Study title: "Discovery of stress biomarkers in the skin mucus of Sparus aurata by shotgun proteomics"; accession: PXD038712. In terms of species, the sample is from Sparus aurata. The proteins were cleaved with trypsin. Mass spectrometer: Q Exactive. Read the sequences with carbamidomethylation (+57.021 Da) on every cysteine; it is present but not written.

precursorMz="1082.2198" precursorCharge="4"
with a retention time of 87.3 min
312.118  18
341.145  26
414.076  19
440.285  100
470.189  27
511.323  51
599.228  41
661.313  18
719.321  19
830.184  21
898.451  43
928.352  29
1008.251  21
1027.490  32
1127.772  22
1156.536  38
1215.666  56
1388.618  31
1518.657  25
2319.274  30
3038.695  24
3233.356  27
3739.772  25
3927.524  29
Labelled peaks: 440.285 is y4 | 511.323 is y5 | 898.451 is y8 | 1027.490 is y9 | 1156.536 is y10 | 1388.618 is y12 | 928.352 is b8 | 312.118 is b3-H2O | 341.145 is internal-EPN | 470.189 is internal-EPNE | 599.228 is internal-PNEEE
Suggested sequence: EAEPNEEEPGGGDRGPEVQATTEETAQETMEEEEEAPVPK (60%); or other (40%)
Neutral mass: 4324.850 Da